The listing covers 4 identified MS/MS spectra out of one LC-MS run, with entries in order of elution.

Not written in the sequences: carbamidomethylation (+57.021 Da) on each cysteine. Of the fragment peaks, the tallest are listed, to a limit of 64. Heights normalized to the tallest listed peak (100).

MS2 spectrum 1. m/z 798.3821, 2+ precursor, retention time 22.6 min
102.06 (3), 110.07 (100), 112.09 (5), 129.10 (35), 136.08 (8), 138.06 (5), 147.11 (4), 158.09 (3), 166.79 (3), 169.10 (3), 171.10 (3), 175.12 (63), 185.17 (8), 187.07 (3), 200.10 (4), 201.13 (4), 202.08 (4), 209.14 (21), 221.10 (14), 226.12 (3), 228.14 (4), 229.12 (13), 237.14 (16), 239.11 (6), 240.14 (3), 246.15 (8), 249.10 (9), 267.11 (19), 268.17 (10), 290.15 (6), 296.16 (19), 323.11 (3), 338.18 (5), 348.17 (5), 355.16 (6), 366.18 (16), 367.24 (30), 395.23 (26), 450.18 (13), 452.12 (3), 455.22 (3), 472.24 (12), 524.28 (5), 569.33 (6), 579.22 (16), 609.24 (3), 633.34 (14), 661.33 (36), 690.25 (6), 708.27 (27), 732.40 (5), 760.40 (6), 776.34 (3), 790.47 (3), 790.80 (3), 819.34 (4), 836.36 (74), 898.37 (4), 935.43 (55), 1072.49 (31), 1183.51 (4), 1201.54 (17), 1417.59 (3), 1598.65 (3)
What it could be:
1) [-17.0265]-QALVEHVKEECDR | 0.99
Theoretical neutral mass: 1594.7410 Da; Observed mass: 1594.750 Da; Order not fixed by the main ion series: Q1-L3
Labelled peaks:
102.06 3 imm E
110.07 100 imm H
112.09 5 imm R-NH3
129.10 35 ?
136.08 8 ?
138.06 5 ?
147.11 4 ?
158.09 3 y1-NH3
166.79 3 ?
169.10 3 ?
171.10 3 ?
175.12 63 y1
185.17 8 ?
187.07 3 ?
200.10 4 ?
201.13 4 internal VE-CO
202.08 4 ?
209.14 21 internal HV-CO
221.10 14 ?
226.12 3 ?
228.14 4 ?
229.12 13 internal VE
237.14 16 internal HV
239.11 6 internal EH-CO
240.14 3 ?
246.15 8 ?
249.10 9 internal EH-H2O
267.11 19 internal EH
268.17 10 a3
290.15 6 y2
296.16 19 b3
323.11 3 ?
338.18 5 ?
348.17 5 internal VEH-H2O
355.16 6 ?
366.18 16 internal VEH
367.24 30 a4
395.23 26 b4
450.18 13 y3
452.12 3 ?
455.22 3 ?
472.24 12 ?
524.28 5 b5
569.33 6 ?
579.22 16 y4
609.24 3 ?
633.34 14 a6
661.33 36 b6
690.25 6 y5-H2O
708.27 27 y5
732.40 5 a7
760.40 6 b7
776.34 3 ?
790.47 3 ?
790.80 3 ?
819.34 4 y6-NH3
836.36 74 y6
898.37 4 ?
935.43 55 y7
1072.49 31 y8
1183.51 4 y9-H2O
1201.54 17 y9
1417.59 3 ?
1598.65 3 ?

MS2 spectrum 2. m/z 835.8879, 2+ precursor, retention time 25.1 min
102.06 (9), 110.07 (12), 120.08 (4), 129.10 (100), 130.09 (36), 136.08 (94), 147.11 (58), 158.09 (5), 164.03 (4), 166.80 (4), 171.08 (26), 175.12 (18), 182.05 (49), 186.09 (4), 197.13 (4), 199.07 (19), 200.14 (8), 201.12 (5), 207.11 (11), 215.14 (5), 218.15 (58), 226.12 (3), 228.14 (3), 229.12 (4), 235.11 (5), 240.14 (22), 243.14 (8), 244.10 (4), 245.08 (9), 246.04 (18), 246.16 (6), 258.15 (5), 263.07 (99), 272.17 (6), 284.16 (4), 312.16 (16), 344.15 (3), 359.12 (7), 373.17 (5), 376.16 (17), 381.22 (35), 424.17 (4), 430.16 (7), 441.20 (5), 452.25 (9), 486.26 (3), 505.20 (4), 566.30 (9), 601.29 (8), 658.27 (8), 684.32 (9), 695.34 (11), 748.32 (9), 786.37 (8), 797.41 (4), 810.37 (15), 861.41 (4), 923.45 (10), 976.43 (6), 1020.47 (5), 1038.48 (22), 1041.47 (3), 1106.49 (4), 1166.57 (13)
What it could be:
1) DM[+15.9949]LEKDIDENAYAK | 0.99
Theoretical neutral mass: 1669.7505 Da; Observed mass: 1669.761 Da; Order not fixed by the main ion series: D1-M2
Labelled peaks:
102.06 9 imm E
110.07 12 ?
120.08 4 ?
129.10 100 y1-H2O
130.09 36 y1-NH3
136.08 94 imm Y
147.11 58 y1
158.09 5 internal NA-CO
164.03 4 ?
166.80 4 ?
171.08 26 ?
175.12 18 ?
182.05 49 ?
186.09 4 internal NA
197.13 4 ?
199.07 19 b2-CH4SO
200.14 8 y2-H2O
201.12 5 y2-NH3
207.11 11 internal AY-CO
215.14 5 internal LE-CO
218.15 58 y2
226.12 3 ?
228.14 3 ?
229.12 4 internal DI
235.11 5 internal AY
240.14 22 internal EK-H2O
243.14 8 internal LE
244.10 4 internal EN
245.08 9 internal DE
246.04 18 ?
246.16 6 ?
258.15 5 internal EK
263.07 99 b2
272.17 6 ?
284.16 4 ?
312.16 16 b3-CH4SO
344.15 3 internal DID
359.12 7 internal DEN
373.17 5 internal EKD
376.16 17 b3
381.22 35 y3
424.17 4 ?
430.16 7 internal DENA
441.20 5 b4-CH4SO
452.25 9 y4
486.26 3 internal LEKD
505.20 4 b4
566.30 9 y5
601.29 8 ?
658.27 8 ?
684.32 9 b6-CH4SO
695.34 11 y6
748.32 9 b6
786.37 8 ?
797.41 4 b7-CH4SO
810.37 15 y7
861.41 4 b7
923.45 10 y8
976.43 6 b8
1020.47 5 y9-H2O
1038.48 22 y9
1041.47 3 b9-CH4SO
1106.49 4 ?
1166.57 13 y10

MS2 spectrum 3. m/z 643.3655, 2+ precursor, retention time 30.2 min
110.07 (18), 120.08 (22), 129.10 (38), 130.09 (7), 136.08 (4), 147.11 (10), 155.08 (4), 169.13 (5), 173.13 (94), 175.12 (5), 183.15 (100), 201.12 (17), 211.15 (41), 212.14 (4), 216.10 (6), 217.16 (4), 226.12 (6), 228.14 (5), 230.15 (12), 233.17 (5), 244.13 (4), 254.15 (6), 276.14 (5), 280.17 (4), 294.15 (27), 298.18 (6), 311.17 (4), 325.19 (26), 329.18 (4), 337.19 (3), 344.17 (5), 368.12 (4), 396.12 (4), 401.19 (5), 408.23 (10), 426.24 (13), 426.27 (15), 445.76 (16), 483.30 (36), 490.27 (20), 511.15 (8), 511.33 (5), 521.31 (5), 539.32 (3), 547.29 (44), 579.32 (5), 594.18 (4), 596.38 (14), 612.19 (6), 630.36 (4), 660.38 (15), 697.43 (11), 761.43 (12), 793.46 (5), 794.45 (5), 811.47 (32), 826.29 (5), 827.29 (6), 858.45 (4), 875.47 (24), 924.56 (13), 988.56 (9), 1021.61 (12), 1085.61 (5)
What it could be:
1) SLPLNTLGPVM[+15.9949]K | 0.99
Theoretical neutral mass: 1284.7112 Da; Observed mass: 1284.716 Da; Order not fixed by the main ion series: S1-L2, P9-V10
Labelled peaks:
110.07 18 ?
120.08 22 ?
129.10 38 y1-H2O
130.09 7 y1-NH3
136.08 4 ?
147.11 10 y1
155.08 4 ?
169.13 5 ?
173.13 94 a2
175.12 5 ?
183.15 100 ?
201.12 17 b2
211.15 41 ?
212.14 4 ?
216.10 6 ?
217.16 4 ?
226.12 6 ?
228.14 5 ?
230.15 12 y2-CH4SO
233.17 5 ?
244.13 4 ?
254.15 6 internal GPV
276.14 5 y2-H2O
280.17 4 b3-H2O
294.15 27 y2
298.18 6 b3
311.17 4 internal LNT-H2O
325.19 26 internal PLN
329.18 4 internal LNT
337.19 3 ?
344.17 5 internal PVM[+15.9949]
368.12 4 ?
396.12 4 ?
401.19 5 internal GPVM[+15.9949]
408.23 10 ?
426.24 13 internal PLNT
426.27 15 y4-CH4SO
445.76 16 ?
483.30 36 y5-CH4SO
490.27 20 y4
511.15 8 ?
511.33 5 ?
521.31 5 ?
539.32 3 internal PLNTL
547.29 44 y5
579.32 5 ?
594.18 4 ?
596.38 14 y6-CH4SO
612.19 6 ?
630.36 4 ?
660.38 15 y6
697.43 11 y7-CH4SO
761.43 12 y7
793.46 5 ?
794.45 5 ?
811.47 32 y8-CH4SO
826.29 5 ?
827.29 6 ?
858.45 4 y8-NH3
875.47 24 y8
924.56 13 y9-CH4SO
988.56 9 y9
1021.61 12 y10-CH4SO
1085.61 5 y10

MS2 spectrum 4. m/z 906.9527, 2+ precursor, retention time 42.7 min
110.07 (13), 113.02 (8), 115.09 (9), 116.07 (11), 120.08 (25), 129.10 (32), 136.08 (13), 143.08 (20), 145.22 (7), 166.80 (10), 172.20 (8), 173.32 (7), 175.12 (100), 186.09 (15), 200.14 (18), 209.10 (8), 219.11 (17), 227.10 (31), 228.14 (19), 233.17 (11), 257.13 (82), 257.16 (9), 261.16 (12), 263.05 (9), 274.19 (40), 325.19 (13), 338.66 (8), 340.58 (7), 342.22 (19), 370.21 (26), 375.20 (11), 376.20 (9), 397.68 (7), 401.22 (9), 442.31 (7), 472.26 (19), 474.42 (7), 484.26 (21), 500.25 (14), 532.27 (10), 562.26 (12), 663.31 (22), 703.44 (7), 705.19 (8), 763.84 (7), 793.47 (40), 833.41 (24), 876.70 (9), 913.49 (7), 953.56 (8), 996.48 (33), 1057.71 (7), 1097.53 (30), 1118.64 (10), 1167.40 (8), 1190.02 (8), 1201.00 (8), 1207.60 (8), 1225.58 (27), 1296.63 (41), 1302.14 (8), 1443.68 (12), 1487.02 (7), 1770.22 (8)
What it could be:
1) AANLFAQTYGLTGSQDR | 0.99
Theoretical neutral mass: 1811.8802 Da; Observed mass: 1811.891 Da; Order not fixed by the main ion series: G10-L11, G13-D16
Labelled peaks:
110.07 13 ?
113.02 8 ?
115.09 9 a2
116.07 11 ?
120.08 25 imm F
129.10 32 ?
136.08 13 imm Y
143.08 20 b2
145.22 7 ?
166.80 10 ?
172.20 8 ?
173.32 7 ?
175.12 100 y1
186.09 15 internal AN
200.14 18 internal NL-CO
209.10 8 ?
219.11 17 internal FA
227.10 31 ?
228.14 19 internal NL
233.17 11 internal LF-CO
257.13 82 b3
257.16 9 ?
261.16 12 internal LF
263.05 9 ?
274.19 40 ?
325.19 13 ?
338.66 8 ?
340.58 7 ?
342.22 19 a4
370.21 26 b4
375.20 11 internal NLF
376.20 9 ?
397.68 7 ?
401.22 9 ?
442.31 7 ?
472.26 19 ?
474.42 7 ?
484.26 21 ?
500.25 14 b5-NH3
532.27 10 ?
562.26 12 y5
663.31 22 y6
703.44 7 ?
705.19 8 ?
763.84 7 ?
793.47 40 ?
833.41 24 y8
876.70 9 ?
913.49 7 ?
953.56 8 ?
996.48 33 y9
1057.71 7 ?
1097.53 30 y10
1118.64 10 ?
1167.40 8 ?
1190.02 8 ?
1201.00 8 ?
1207.60 8 ?
1225.58 27 y11
1296.63 41 y12
1302.14 8 ?
1443.68 12 y13
1487.02 7 ?
1770.22 8 ?

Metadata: The sample was sourced from Homo sapiens. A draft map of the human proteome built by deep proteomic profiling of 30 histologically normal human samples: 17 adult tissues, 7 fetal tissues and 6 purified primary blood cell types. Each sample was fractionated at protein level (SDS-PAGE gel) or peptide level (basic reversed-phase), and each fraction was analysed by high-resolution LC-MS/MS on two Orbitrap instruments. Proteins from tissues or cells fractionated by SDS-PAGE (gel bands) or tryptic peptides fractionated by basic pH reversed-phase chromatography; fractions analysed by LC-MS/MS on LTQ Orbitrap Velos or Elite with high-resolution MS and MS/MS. Fragmentation was done with HCD.